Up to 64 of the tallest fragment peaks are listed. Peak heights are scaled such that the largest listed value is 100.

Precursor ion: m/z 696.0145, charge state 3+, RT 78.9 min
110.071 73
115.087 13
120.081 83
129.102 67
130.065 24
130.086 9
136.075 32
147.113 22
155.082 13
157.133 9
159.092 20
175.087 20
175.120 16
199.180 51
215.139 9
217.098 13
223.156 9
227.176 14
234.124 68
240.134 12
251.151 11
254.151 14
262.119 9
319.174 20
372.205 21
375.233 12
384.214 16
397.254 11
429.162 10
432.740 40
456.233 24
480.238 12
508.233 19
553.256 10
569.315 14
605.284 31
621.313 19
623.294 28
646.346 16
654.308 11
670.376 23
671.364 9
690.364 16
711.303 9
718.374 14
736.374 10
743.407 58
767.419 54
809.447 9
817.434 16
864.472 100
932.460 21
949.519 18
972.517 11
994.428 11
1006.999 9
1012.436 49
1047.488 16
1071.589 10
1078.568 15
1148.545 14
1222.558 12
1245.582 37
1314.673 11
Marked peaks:
y1 147.113
y3 397.254
y5 670.376
y6 767.419
y6 2+ 384.214
y7 864.472
y7 2+ 432.740
b5 553.256
b6 654.308
b9 1012.436
b11 1222.558
y1-H2O 129.102
y1-NH3 130.086
b9-H2O 994.428
int PSWH 508.233
int PPSWH 605.284
int PSWHI 621.313
imm H 110.071
imm W 159.092
What it could be:
1. MGNLHTWDGPLPPSWHIK | 90%
PTMs: none
Molecular formula: C97H140N26O24S
Calculated mass: 2085.0255 Da
Mass error: -1.8 ppm
Share of listed intensity explained: 40%
Bond coverage: 8 of 17
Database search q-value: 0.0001
Taxon: Homo sapiens

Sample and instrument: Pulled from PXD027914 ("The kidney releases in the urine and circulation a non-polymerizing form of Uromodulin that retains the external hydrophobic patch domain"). This one is from Homo sapiens. Protein cleavage by trypsin. The fragmentation method was HCD.